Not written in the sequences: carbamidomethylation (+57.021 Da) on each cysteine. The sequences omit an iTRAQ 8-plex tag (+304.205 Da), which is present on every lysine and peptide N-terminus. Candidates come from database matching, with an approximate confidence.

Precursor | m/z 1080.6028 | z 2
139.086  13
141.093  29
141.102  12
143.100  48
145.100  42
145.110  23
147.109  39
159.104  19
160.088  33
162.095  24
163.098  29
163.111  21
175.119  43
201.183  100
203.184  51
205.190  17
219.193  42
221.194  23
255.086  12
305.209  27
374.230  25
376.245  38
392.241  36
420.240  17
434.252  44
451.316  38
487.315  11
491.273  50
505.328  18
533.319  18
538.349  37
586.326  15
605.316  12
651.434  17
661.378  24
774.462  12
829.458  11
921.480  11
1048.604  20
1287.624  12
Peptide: SLGGGTGSGM(+15.99)GTLLISK [40%]; or SLGGGTGSGM(+15.99)GTLLLSK [40%]
Neutral mass: 2159.191 Da
Peak identities, assuming the first:
y1 451.316
y2 538.349
y3 651.434
b1 392.241
b2 505.328
b8 921.480
b2-H2O 487.315
prec-CH4SO²⁺ 1048.604
cleaved tag 305.209

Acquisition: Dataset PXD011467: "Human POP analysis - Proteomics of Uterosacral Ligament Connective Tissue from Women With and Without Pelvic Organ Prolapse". The material is from Homo sapiens. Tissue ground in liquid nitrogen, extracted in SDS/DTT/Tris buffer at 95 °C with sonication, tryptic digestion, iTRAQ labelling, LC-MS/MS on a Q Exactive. Recorded for this sample: material: uterosacral ligament connective tissue. Cleavage enzyme: trypsin. The experiment used Q Exactive as its mass spectrometer.